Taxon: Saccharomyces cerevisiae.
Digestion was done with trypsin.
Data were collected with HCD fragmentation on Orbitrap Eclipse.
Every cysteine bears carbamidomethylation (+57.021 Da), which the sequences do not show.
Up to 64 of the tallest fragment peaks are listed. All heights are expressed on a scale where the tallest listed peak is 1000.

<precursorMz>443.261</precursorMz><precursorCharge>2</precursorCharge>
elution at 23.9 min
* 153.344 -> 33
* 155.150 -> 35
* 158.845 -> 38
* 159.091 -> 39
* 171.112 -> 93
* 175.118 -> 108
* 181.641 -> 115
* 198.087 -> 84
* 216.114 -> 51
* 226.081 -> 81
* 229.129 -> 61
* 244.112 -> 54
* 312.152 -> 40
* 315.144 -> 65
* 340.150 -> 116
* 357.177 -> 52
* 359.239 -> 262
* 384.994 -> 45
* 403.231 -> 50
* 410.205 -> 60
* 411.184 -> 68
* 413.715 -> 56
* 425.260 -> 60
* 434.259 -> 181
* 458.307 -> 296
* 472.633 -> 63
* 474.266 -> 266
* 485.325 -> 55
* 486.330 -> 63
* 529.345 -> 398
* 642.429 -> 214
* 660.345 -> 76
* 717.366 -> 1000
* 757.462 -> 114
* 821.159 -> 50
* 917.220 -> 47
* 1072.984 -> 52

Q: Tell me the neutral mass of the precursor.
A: (m/z − 1.00728) × 2 = 884.507 Da.

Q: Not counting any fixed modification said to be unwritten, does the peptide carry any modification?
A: No, none.

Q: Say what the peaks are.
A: 175.12: y1, 359.24: y3, 458.31: y4, 529.35: y5, 642.43: y6, 757.46: y7, 357.18: b3, 229.13: y2-17, 226.08: b2-18, 340.15: b3-17, 410.21: b4-18, 411.18: b4-17, 434.26: precursor-18(2+), 171.11: int AV

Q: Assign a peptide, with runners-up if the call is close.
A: QDLAVIAR (0.99)

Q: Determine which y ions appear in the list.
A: y1, y3, y4, y5, y6 and y7.

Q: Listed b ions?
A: b3.

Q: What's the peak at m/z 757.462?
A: m/z 757.462, ion y7, the last 7 residues (DLAVIAR), charge 1+.